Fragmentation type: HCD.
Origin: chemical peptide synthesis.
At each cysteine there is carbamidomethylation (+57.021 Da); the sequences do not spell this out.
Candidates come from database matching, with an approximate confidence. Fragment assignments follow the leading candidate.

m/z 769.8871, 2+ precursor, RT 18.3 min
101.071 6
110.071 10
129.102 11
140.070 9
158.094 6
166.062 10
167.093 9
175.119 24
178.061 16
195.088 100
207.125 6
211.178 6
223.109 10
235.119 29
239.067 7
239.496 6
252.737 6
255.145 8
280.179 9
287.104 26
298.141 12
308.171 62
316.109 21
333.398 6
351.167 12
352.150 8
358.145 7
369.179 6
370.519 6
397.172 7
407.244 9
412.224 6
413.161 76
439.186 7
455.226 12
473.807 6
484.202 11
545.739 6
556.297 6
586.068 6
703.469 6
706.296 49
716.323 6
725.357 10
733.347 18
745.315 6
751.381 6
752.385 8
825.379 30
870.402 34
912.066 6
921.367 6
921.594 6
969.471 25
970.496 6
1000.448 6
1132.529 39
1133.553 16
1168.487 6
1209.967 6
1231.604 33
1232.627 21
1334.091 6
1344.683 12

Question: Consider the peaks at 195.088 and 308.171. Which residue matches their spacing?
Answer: A residue mass of 113.084, that of leucine or isoleucine (L/I), matches the observed gap of 113.083.

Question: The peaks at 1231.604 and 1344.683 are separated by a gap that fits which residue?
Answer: Measured gap 113.079 versus residue mass 113.084: a match to leucine or isoleucine (L/I).

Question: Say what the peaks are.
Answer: 175.119 (y1); 733.347 (y7); 870.402 (y8); 969.471 (y9); 1132.529 (y10); 1231.604 (y11); 1344.683 (y12); 195.088 (b2); 308.171 (b3); 407.244 (b4); 158.094 (y1-NH3); 716.323 (y7-NH3); 167.093 (a2); 280.179 (a3); 110.071 (imm. H)

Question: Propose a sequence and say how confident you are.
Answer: GHIVYVHCNAGVGR
How sure: 99%

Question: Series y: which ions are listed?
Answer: y1, y7, y8, y9, y10, y11 and y12.

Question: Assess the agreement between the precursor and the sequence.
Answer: Computed m/z 769.8859, giving +1.6 ppm error.

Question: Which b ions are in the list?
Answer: b2, b3 and b4.